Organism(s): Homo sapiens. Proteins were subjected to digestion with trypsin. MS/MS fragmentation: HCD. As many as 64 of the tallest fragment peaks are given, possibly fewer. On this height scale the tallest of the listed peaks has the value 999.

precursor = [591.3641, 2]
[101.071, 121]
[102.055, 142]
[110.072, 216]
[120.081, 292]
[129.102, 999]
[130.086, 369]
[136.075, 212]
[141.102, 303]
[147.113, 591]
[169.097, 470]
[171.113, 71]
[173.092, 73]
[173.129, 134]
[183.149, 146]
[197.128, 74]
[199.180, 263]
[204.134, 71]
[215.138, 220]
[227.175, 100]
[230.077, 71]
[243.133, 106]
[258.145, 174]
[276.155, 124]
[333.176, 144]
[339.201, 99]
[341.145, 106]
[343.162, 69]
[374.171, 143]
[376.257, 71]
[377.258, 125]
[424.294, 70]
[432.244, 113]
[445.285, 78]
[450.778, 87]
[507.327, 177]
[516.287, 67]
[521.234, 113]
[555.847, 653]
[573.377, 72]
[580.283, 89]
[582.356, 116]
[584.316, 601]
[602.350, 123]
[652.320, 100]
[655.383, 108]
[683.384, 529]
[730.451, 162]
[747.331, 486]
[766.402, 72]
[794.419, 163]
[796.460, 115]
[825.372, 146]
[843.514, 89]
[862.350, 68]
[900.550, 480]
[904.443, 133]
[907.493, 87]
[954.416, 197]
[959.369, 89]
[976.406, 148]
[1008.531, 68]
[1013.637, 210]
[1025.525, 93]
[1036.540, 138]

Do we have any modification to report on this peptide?
No, nothing to report.

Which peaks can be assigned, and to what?
y1 = 147.113, y2 = 276.155, y3 = 333.176, y4 = 432.244, y6 = 602.350, y7 = 730.451, y9 = 900.550, y9^2 = 450.778, y10 = 1013.637, y11^2 = 555.847, b2 = 169.097, b4 = 339.201, y1-H2O = 129.102, y1-NH3 = 130.086, y2-H2O = 258.145, a2 = 141.102, p-H2O^2 = 582.356, imm. E = 102.055

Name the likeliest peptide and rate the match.
APIGLKAVVGEK
Confidence: 0.99
Likely co-fragmented peptide: QRVAEVLNDPENMEK, charge 3, m/z 591.29; its peaks: y4 = 521.234, b5 = 584.316, b6 = 683.384, y6 = 747.331, y8 = 976.406